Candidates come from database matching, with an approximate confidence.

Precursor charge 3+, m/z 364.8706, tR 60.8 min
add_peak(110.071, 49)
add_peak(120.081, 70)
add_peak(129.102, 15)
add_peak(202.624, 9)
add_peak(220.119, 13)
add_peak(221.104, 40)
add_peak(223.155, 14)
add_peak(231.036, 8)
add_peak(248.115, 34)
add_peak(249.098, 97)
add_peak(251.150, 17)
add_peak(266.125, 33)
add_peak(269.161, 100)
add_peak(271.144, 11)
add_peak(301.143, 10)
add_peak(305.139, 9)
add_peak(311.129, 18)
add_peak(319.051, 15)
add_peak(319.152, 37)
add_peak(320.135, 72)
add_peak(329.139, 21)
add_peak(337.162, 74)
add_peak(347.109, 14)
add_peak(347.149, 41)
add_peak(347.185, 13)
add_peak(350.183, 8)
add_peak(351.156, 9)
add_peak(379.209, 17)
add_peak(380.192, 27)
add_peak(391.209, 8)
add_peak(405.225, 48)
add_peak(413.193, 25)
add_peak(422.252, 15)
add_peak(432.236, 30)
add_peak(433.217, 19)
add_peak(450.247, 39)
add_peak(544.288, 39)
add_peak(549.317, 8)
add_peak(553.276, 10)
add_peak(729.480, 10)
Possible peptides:
#1 QHAIVFQHI (prob. 99%)
Formula: C51H77N15O12 | Theoretical neutral mass: 1091.5876 Da | Error: +2.2 ppm | Explained intensity: 70% | Bond coverage: 5 of 8 | Species: Homo sapiens
Assigned peaks: 269.161 -> y2+, 249.098 -> b2-NH3+, 337.162 -> b3+, 320.135 -> b3-NH3+, 120.081 -> F immonium, 110.071 -> H immonium, 544.288 -> y4+, 450.247 -> b4+, 319.152 -> b3-H2O+, 248.115 -> b2-H2O+, 266.125 -> b2+, 432.236 -> b4-H2O+, 380.192 -> y3-NH3+, 413.193 -> internal-FQH, 433.217 -> b4-NH3+, 379.209 -> y3-H2O+, 251.150 -> y2-H2O+, 422.252 -> a4+, 549.317 -> b5+

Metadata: The sample material stems from Homo sapiens. Experimental condition: material: primary tumor tissue (colon); clinical group: colorectal adenocarcinoma; extract: HLA class I peptides (W6/32 immunoprecipitation). Enzyme: none (no digestion step). Instrument of acquisition: Orbitrap Ascend.